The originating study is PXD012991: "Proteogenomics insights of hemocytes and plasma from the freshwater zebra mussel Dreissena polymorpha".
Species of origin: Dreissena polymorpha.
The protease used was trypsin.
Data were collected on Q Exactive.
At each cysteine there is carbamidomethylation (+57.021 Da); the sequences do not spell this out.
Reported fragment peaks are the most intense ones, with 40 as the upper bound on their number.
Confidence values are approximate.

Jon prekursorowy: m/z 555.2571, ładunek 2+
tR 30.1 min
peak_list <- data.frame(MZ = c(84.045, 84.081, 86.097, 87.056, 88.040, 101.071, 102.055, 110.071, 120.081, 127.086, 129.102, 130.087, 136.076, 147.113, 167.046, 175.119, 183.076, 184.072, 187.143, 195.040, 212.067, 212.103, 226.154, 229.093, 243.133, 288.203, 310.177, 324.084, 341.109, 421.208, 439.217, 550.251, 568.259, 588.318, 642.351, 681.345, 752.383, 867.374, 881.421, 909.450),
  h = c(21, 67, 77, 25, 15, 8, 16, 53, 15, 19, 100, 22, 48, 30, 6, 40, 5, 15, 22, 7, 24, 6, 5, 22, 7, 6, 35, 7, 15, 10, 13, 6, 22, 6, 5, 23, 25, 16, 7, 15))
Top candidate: NNEALEEYK (0.99)
Modified residues: none
Chemical formula: C47H72N12O19
Theoretical neutral mass: 1108.5037 Da
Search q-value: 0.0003
From protein: Myosin motor domain-containing protein (DPMN_026642, A0A9D4RDQ0)
Protein positions: 1279-1287
Measured neutral mass: 1108.500 Da
Annotated peaks: 84.045 imm. E-H2O | 84.081 imm. K-NH3 | 86.097 imm. L/I | 87.056 a1 | 102.055 imm. E | 129.102 y1-H2O | 130.087 y1-NH3 | 136.076 imm. Y | 147.113 y1 | 212.067 b2-NH3 | 229.093 b2 | 243.133 LE internal | 310.177 y2 | 341.109 b3-NH3 | 421.208 y3-H2O | 439.217 y3 | 550.251 y4-H2O | 568.259 y4 | 681.345 y5 | 752.383 y6 | 881.421 y7